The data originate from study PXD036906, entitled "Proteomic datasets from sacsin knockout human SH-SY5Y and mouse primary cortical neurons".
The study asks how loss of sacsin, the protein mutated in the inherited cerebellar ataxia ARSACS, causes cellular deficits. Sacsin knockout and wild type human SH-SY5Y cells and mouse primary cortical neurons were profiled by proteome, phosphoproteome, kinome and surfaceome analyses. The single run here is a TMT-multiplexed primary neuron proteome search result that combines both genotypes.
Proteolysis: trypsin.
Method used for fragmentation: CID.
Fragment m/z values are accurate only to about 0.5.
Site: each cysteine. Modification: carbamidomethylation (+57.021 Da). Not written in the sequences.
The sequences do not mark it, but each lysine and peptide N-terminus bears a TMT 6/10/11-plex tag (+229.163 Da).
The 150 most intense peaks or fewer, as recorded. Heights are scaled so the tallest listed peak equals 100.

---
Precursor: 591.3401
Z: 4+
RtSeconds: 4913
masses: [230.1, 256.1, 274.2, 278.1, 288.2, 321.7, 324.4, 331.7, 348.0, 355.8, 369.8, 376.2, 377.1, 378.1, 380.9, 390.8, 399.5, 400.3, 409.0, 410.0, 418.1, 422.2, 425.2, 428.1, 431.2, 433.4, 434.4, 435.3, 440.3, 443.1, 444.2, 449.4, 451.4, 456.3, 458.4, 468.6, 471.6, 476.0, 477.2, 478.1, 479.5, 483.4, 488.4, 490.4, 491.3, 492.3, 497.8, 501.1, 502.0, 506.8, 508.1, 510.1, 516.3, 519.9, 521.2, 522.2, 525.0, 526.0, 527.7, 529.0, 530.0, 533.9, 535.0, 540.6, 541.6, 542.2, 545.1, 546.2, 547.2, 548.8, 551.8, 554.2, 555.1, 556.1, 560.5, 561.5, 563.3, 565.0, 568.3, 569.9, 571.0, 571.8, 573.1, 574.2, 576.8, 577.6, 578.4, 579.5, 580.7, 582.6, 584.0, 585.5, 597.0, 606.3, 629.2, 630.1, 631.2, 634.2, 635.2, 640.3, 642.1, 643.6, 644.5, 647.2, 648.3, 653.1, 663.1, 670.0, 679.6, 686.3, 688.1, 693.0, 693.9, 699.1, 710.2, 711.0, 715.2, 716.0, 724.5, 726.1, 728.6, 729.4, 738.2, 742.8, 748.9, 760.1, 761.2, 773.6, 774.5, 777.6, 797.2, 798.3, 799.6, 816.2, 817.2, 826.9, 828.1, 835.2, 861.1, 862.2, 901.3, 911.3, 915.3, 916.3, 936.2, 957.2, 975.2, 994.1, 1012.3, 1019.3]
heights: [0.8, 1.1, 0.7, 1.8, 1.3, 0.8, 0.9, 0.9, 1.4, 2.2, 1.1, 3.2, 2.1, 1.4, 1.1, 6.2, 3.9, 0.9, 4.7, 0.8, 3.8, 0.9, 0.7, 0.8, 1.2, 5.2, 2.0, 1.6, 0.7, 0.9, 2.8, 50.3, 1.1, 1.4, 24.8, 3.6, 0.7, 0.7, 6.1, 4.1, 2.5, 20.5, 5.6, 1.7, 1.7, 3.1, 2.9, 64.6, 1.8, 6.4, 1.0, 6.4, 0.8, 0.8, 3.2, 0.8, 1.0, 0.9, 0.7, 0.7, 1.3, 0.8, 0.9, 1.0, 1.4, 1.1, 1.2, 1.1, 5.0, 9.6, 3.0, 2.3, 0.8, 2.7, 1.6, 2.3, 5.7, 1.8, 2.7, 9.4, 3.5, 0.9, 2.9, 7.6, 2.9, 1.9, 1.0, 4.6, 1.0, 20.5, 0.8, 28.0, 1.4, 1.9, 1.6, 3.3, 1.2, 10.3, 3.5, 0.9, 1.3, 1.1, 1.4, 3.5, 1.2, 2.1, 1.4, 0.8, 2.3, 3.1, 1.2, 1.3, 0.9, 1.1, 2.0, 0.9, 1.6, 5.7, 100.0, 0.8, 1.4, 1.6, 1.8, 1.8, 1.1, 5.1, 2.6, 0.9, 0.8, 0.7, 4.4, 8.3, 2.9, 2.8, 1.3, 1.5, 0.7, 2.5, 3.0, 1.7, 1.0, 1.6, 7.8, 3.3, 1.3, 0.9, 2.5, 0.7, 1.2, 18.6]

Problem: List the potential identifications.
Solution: ELGLSSVPASGGLVGVYNGK (99%)

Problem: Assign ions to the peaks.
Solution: y1 (376.2), a2 (444.2), b7²⁺ (458.4), y7²⁺ (483.4), a3 (501.1), y3 (547.2), b10²⁺ (585.5), b12-H2O²⁺ or b12-NH3²⁺ (634.2), y13²⁺ (724.5), b6-H2O (798.3)

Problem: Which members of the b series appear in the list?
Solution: b7 and b10.

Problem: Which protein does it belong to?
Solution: Prenylcysteine oxidase 1 (Pcyox1, Q9CQF9), residues 105 to 124.

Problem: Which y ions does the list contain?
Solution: y1, y3, y7 and y13.